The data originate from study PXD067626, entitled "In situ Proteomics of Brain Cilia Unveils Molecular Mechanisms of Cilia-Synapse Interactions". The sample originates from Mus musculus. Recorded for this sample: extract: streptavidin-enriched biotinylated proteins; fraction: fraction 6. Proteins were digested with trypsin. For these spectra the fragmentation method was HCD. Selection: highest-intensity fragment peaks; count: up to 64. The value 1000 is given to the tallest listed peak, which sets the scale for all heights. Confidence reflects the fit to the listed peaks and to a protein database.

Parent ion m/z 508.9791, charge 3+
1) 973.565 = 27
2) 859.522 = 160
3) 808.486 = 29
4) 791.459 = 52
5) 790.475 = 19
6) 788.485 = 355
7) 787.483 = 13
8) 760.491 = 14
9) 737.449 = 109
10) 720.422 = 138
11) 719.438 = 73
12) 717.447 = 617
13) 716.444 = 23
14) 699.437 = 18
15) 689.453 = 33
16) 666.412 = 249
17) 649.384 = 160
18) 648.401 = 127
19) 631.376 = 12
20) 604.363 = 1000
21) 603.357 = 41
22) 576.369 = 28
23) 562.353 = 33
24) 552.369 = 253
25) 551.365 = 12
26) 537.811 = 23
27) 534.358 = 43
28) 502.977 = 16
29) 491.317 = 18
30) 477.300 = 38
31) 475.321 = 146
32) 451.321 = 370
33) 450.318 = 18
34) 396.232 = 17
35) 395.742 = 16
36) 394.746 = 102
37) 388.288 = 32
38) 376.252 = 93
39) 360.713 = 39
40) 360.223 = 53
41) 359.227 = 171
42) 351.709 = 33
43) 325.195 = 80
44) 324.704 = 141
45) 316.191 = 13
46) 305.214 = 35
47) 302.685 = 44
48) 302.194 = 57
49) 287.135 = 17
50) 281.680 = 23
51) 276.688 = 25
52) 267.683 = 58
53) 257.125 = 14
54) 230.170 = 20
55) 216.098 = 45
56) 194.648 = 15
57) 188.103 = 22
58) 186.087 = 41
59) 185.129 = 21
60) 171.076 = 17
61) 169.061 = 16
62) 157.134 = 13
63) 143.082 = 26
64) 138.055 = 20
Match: [TMTpro]-AVELAANTK[TMTpro] (confidence 99%)
Mods: a TMTpro tag on the N-terminus and a TMTpro tag on K9; Backbone bonds with an ion: 8 of 8; Protein match: Transketolase (Tkt, P40142); Precursor neutral mass: 1523.915 Da
Marked peaks:
- internal AA, 143.082
- internal LA-CO, 157.134
- internal LA, 185.129
- internal AN, 186.087
- internal NT-CO, 188.103
- internal NT, 216.098
- internal AAN, 257.125
- y(2)-H2O²⁺, 267.683
- y(2)²⁺, 276.688
- internal ANT, 287.135
- tag ion, 305.214
- y(3)-H2O²⁺, 324.704
- y(3)-NH3²⁺, 325.195
- y(4)-H2O²⁺, 360.223
- y(4)-NH3²⁺, 360.713
- b(1), 376.252
- y(5)-H2O²⁺, 395.742
- y(5)-NH3²⁺, 396.232
- y(1), 451.321
- b(2), 475.321
- parent-H2O³⁺, 502.977
- y(2)-H2O, 534.358
- y(2), 552.369
- a(3), 576.369
- b(3), 604.363
- y(3)-H2O, 648.401
- y(3)-NH3, 649.384
- y(3), 666.412
- a(4), 689.453
- b(4)-H2O, 699.437
- b(4), 717.447
- y(4)-H2O, 719.438
- y(4)-NH3, 720.422
- y(4), 737.449
- a(5), 760.491
- b(5), 788.485
- y(5)-H2O, 790.475
- y(5)-NH3, 791.459
- y(5), 808.486
- b(6), 859.522
- b(7), 973.565